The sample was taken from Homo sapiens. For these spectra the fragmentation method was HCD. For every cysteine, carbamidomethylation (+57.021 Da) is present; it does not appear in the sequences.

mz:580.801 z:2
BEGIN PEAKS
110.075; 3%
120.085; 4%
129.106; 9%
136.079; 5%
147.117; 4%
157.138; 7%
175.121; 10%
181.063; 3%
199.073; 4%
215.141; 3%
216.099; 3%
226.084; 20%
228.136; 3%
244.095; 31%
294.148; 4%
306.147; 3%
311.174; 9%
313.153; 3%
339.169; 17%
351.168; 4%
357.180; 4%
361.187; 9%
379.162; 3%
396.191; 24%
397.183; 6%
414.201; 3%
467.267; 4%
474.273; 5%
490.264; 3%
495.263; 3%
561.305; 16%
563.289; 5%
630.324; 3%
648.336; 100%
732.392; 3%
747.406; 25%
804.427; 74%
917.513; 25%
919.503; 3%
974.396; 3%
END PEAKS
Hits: {"ENLGVSSLGER": "99%"}
Modified residues: none
Monoisotopic mass: 1159.5833 Da
Protein match: Deoxynucleoside triphosphate triphosphohydrolase SAMHD1 (SAMHD1, Q9Y3Z3)
Location: 87-97
Species: Homo sapiens
Order not fixed by the main ion series: E1-N2, G9-E10
Explained peaks:
- y1, 175.121
- y3, 361.187
- y4, 474.273
- y5, 561.305
- y6, 648.336
- y7, 747.406
- y8, 804.427
- y9, 917.513
- b2, 244.095
- b3, 357.180
- b4, 414.201
- y6-H2O, 630.324
- b2-H2O, 226.084
- b3-H2O, 339.169
- b4-H2O, 396.191
- b5-H2O, 495.263
- a2, 216.099
- internal-NL, 228.136